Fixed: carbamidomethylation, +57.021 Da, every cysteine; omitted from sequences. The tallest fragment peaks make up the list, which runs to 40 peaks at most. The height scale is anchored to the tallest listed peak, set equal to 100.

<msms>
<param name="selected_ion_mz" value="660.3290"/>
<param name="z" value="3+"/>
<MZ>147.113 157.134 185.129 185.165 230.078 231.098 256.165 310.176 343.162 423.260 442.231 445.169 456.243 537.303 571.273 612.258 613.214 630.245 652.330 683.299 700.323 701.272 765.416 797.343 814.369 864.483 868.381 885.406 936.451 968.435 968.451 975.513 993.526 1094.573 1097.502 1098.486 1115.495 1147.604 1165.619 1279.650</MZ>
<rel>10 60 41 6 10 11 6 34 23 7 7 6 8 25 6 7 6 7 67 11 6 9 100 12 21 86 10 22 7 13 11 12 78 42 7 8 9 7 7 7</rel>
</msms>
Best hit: ALADNSGANATEVIN[Deamidated]NIYK
Estimated confidence: good
Other contenders: none
Calculated mass: 1977.9643 Da; Share of listed intensity explained: 91%; Bond coverage: 13 of 18; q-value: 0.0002; From protein: T-complex protein 1 subunit theta (LOC113498305, A0A7E5W0E1); Protein's organism: Trichoplusia ni; Order not shown by the fragments: A1-L2, D4-A8
Fragment assignments: 147.11 is y1, 157.13 is a2, 185.13 is b2, 230.08 is int DN, 231.10 is int TE, 256.17 is b3, 310.18 is y2, 343.16 is int IN[Deamidated]N, 423.26 is y3, 442.23 is int VIN[Deamidated]N, 456.24 is int IN[Deamidated]NI, 537.30 is y4, 612.26 is b7-NH3, 652.33 is y5, 683.30 is b8-NH3, 700.32 is b8, 765.42 is y6, 797.34 is b9-NH3, 814.37 is b9, 864.48 is y7, 868.38 is b10-NH3, 885.41 is b10, 968.45 is b11-H2O, 975.51 is y8-H2O, 993.53 is y8, 1094.57 is y9, 1115.50 is b12, 1147.60 is y10-H2O, 1165.62 is y10, 1279.65 is y11

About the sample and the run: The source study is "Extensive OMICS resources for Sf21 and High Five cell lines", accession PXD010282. The study's record names Spodoptera frugiperda and Trichoplusia ni. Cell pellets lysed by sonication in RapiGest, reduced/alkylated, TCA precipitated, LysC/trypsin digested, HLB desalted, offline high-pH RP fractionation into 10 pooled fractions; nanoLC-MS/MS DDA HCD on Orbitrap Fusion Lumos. Recorded for this sample: strain: High Five; material: cells; extract: tryptic peptides, high pH reversed-phase prefractionated; method: MaxQuant Andromeda peak list, HCD FTMS. Enzyme: trypsin. The software merged each recognised isotope cluster into one peak at charge 1.